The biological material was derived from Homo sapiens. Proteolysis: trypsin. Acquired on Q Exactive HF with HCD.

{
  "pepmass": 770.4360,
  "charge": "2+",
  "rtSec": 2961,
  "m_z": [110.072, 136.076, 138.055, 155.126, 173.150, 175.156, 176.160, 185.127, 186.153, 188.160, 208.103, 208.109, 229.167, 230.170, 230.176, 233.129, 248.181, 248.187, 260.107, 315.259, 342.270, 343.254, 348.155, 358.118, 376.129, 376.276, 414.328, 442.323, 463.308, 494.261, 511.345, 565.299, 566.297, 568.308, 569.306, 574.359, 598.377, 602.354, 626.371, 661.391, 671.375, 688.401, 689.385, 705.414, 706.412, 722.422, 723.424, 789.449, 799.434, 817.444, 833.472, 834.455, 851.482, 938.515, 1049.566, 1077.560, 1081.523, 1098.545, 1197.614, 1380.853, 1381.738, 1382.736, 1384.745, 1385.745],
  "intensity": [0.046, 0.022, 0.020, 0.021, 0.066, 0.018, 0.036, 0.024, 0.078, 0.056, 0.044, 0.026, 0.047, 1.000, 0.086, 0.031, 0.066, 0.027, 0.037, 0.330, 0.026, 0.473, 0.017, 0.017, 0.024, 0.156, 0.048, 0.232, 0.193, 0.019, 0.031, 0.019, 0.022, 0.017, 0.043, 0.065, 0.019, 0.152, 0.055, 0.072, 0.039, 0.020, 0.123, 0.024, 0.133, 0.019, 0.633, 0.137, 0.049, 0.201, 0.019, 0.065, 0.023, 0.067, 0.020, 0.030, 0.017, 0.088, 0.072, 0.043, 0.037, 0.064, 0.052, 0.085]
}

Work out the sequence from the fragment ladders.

Precursor at m/z 770.4360 and 2+, hence neutral mass 1538.857 Da.

y ladder as read from the C-terminus, with water plus a proton (19.018) as the base:
y1 376.276: +357.258 = K(+229.16)
y2 463.308: +87.032 = S
y3 626.371: +163.063 = Y
y4 723.424: +97.053 = P
y5 851.482: +128.058 = Q
y6 938.515: +87.033 = S
y7 1098.545: +160.030 = C(+57.02)
y8 1197.614: +99.069 = V
From: last y ion; to: whole peptide (MH+); difference: 342.25 = L/I with the terminal +229.16

b ions: N-terminus first, starting mass one proton (1.007):
b1 343.254: +342.247 = L/I with the terminal +229.16
b2 442.323: +99.069 = V
b3 602.354: +160.031 = C(+57.02)
b4 689.385: +87.031 = S
b5 817.444: +128.059 = Q
b7 1077.560: +260.116 = a mass that would fit L/I + M(+15.99), or P + Y
From: last b ion; to: whole peptide (MH+ - H2O); difference: 444.29 = a mass that would fit K(+229.16) + S

The matched sequence, [TMT6plex]-IVC[Carbamidomethyl]SQPYSK[TMT6plex], has a theoretical mass of 1538.853 Da. Note that the steps do not separate L from I.

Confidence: 0.99
Assigned peaks: 136.076 Imm-Y; 230.170 tag ion; 260.107 int(VC[Carbamidomethyl]); 315.259 a1; 343.254 b1; 348.155 int(PYS); 358.118 int(C[Carbamidomethyl]SQ-H2O); 376.129 int(C[Carbamidomethyl]SQ); 376.276 y1; 414.328 a2; 442.323 b2; 463.308 y2; 574.359 a3; 602.354 b3; 626.371 y3; 661.391 a4; 671.375 b4-H2O; 689.385 b4; 705.414 y4-H2O; 723.424 y4; 789.449 a5; 799.434 b5-H2O; 817.444 b5; 833.472 y5-H2O; 834.455 y5-NH3; 851.482 y5; 938.515 y6; 1049.566 a7; 1077.560 b7; 1081.523 y7-NH3; 1098.545 y7; 1197.614 y8